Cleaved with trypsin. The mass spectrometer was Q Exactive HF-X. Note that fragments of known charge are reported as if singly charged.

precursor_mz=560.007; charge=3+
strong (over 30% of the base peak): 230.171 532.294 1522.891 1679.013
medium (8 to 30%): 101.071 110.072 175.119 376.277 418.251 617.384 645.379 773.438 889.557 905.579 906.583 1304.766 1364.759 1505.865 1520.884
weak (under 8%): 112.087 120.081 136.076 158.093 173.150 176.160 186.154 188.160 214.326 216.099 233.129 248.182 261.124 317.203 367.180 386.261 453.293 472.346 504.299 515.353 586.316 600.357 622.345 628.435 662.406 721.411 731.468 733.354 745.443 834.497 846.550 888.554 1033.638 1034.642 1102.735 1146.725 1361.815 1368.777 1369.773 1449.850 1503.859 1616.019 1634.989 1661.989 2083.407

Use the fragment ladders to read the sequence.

A neutral mass of 1676.999 Da follows from the precursor at m/z 560.007 with charge 3+.

y series, C-terminal residue first, counted from water plus a proton (19.018):
y1 175.119: +156.101 = R
y? 905.579: +730.460 = an unresolved gap
y? 1033.638: +128.059 = Q
y? 1146.725: +113.087 = L/I
y? 1361.815: +215.090 = perhaps N + T, or Q + S (order unknown)
Between the last y ion and the whole peptide (MH+): 316.19 = S with the terminal +229.16

Starting from a proton (1.007), the b series reads from the N-terminus:
b1 317.203: +316.196 = S with the terminal +229.16
b2 418.251: +101.048 = T
b3 532.294: +114.043 = N
b4 645.379: +113.085 = L/I
b5 773.438: +128.059 = Q

These steps get as far as [+229.1629]-STNLQ[gap 730.460]R, leaving the gaps open. Any L could be I.

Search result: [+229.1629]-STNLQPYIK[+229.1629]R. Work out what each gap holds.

- PYIK[+229.1629]: calculated 730.458, observed 730.460
The peptide's calculated mass is 1676.998 Da.

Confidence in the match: confident, 99%
Assigned peaks: 175.12 is y1, 905.58 is y5, 453.29 is y5^2+, 1033.64 is y6, 1146.73 is y7, 1361.82 is y9, 317.20 is b1, 418.25 is b2, 532.29 is b3, 645.38 is b4, 773.44 is b5, 158.09 is y1-17, 515.35 is y2-17, 628.44 is y3-17, 888.55 is y5-17, 504.30 is a3, 617.38 is a4, 745.44 is a5, 731.47 is int PYIK[+229.1629], 101.07 is immonium Q, 112.09 is immonium R-17, 136.08 is immonium Y, 230.17 is cleaved tag, 1034.64 is y6 iso1